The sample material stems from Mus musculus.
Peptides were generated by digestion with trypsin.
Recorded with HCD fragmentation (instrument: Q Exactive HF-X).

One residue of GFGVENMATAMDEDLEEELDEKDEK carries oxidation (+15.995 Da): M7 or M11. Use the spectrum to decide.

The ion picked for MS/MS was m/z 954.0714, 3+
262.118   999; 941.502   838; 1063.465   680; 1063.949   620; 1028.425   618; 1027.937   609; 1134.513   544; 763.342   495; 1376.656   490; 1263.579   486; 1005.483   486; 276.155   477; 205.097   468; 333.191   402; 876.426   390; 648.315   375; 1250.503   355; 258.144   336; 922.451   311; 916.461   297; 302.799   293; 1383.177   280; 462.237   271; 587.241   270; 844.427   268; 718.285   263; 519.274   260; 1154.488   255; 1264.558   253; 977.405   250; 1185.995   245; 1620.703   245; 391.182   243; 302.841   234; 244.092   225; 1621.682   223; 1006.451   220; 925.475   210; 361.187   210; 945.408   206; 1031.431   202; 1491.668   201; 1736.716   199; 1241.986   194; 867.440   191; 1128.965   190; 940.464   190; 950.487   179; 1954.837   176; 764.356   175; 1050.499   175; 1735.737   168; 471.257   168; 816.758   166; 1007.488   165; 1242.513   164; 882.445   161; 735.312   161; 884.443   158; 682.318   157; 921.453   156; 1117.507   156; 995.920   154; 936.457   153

Result: site M11, GFGVENMATAM(+15.99)DEDLEEELDEKDEK. The fragment evidence, b7 at 735.312, y17^2 at 1027.937 and y18^2 at 1063.465, agrees with M11 but not with M7.

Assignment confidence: 99%
Ions assigned:
mz,ion
205.097,b2
244.092,internal-EN
258.144,y2-18
262.118,b3
276.155,y2
333.191,a4
361.187,b4
391.182,y3
519.274,y4
587.241,b6-17
648.315,y5
718.285,b7-17
735.312,b7
763.342,y6
876.426,y7
945.408,y16-64^2
977.405,y16^2
1005.483,y8
1027.937,y17^2
1063.465,y18^2
1117.507,y9-17
1128.965,y19^2
1134.513,y9
1185.995,y20^2
1241.986,y21-17^2
1250.503,y21^2
1263.579,y10
1376.656,y11
1491.668,y12
1620.703,y13
1735.737,y14